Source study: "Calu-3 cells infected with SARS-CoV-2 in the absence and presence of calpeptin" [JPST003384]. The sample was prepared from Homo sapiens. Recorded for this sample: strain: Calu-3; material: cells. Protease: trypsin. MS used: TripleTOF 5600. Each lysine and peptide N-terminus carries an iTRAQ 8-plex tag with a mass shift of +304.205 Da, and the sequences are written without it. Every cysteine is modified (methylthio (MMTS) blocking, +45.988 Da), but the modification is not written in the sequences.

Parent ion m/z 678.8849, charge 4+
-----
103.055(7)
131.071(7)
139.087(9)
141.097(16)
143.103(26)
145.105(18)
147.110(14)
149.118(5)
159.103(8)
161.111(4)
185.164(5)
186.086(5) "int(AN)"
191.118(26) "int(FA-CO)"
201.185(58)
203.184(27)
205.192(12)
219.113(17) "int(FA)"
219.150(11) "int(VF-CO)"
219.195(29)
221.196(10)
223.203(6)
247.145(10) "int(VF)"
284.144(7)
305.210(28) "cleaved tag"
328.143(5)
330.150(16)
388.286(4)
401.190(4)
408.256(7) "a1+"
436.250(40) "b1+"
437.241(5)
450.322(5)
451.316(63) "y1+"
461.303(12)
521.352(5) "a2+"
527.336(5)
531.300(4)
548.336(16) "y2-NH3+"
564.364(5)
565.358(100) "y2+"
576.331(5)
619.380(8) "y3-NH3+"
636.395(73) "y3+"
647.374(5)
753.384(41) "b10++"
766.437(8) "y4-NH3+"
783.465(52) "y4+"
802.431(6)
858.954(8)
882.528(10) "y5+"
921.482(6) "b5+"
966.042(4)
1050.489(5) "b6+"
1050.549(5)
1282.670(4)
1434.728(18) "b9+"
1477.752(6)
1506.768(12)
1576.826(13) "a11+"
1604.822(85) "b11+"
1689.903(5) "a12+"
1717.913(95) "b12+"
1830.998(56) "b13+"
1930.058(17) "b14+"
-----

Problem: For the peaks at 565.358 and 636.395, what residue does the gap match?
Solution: The gap equals 71.037 and corresponds to alanine (A), which has a residue mass of 71.037.

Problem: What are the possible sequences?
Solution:
1) MLQEDELRDAVLLVFANK	99%

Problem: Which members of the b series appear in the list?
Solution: b1, b5, b6, b9, b10, b11, b12, b13 and b14.

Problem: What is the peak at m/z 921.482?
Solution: What appears at m/z 921.482 is b5+, namely the first 5 residues (MLQED), charge 1+.

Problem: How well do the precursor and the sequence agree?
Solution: The calculated m/z is 678.8858, so the error is -1.3 ppm.